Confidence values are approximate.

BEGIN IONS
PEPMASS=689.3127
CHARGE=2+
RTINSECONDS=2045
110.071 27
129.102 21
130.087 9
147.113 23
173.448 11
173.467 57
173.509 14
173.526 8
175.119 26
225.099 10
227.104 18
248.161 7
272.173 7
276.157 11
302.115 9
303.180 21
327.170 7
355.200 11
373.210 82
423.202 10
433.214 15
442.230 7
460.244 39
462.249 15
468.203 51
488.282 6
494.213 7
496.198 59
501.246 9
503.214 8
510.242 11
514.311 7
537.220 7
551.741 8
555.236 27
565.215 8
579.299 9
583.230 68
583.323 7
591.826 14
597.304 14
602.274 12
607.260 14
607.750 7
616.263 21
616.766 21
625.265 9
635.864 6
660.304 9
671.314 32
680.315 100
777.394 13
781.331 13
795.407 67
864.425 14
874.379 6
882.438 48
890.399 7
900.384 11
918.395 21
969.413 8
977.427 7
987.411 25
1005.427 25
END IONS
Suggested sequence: FN[-17.0265]GGHSPTHSPEK
Chance of being right: 70%
Runners-up: none close
Observed mass: 1376.611 Da
Annotation: 147.113 -> y1 +K, 276.157 -> y2 +E, 373.210 -> y3 +P, 460.244 -> y4 +S, 597.304 -> y5 +H, 795.407 -> y7 +PT, 882.438 -> y8 +S, 302.115 -> b3 +FN[-17.0265]G, 496.198 -> b5 +GH, 583.230 -> b6 +S, 781.331 -> b8 +PT, 918.395 -> b9 +H, 1005.427 -> b10 +S, 503.214 -> b10++, 551.741 -> b11++ +P, 616.263 -> b12++ +E, 129.102 -> y1-H2O, 130.087 -> y1-NH3, 355.200 -> y3-H2O, 442.230 -> y4-H2O, 579.299 -> y5-H2O, 777.394 -> y7-H2O, 864.425 -> y8-H2O, 433.214 -> y8-NH3++, 501.246 -> y9-H2O++, 565.215 -> b6-H2O, 900.384 -> b9-H2O, 987.411 -> b10-H2O, 494.213 -> b10-H2O++, 607.260 -> b12-H2O++, 607.750 -> b12-NH3++, 468.203 -> a5, 555.236 -> a6, 890.399 -> a9, 977.427 -> a10, 680.315 -> precursor-H2O++, 225.099 -> internal-HS, 227.104 -> internal-PE, 423.202 -> internal-HSPT, 110.071 -> imm H, 616.766 -> b12++ 13C

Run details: The analysed material came from Homo sapiens. Sample details: material: immortalized podocytes, streptavidin pulldown; treatment: BioID bait Cdc42; genotype: wild type. For digestion, trypsin was used. Spectrometer: Orbitrap Fusion.